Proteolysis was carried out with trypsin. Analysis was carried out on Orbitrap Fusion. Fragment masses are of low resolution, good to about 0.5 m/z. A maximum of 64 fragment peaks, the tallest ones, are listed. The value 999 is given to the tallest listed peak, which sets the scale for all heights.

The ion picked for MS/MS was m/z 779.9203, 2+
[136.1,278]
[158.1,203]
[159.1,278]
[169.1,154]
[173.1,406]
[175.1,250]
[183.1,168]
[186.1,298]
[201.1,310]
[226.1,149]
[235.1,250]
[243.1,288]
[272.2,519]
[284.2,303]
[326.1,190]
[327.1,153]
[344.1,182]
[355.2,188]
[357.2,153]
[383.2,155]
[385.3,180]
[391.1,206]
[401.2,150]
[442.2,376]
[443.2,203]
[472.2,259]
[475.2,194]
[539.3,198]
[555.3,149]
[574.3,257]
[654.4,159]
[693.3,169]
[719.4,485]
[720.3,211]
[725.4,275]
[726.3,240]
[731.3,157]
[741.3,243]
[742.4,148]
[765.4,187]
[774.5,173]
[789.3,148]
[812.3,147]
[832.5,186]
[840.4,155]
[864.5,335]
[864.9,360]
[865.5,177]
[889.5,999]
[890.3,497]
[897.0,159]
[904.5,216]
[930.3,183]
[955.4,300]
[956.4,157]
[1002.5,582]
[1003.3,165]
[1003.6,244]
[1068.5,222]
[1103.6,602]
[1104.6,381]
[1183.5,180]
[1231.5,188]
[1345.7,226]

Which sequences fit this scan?
NVNQTLGLGNYIPR
ID confidence: 99%

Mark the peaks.
175.1,y(1)
272.2,y(2)
385.3,y(3)
719.4,y(6)
832.5,y(7)
889.5,y(8)
1002.5,y(9)
1103.6,y(10)
1231.5,y(11)
1345.7,y(12)
840.4,b(8)
158.1,y(1)-NH3
539.3,b(5)-H2O
186.1,a(2)
136.1,immonium Y
720.3,y(6)+i
890.3,y(8)+i
1104.6,y(10)+i

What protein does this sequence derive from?
Sulfotransferase family protein (Tery_4435, Q10WF2), residues 176 to 189.

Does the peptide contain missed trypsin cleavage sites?
None were missed.

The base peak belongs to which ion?
m/z 889.5: y(8), the last 8 residues (GLGNYIPR), charge 1+.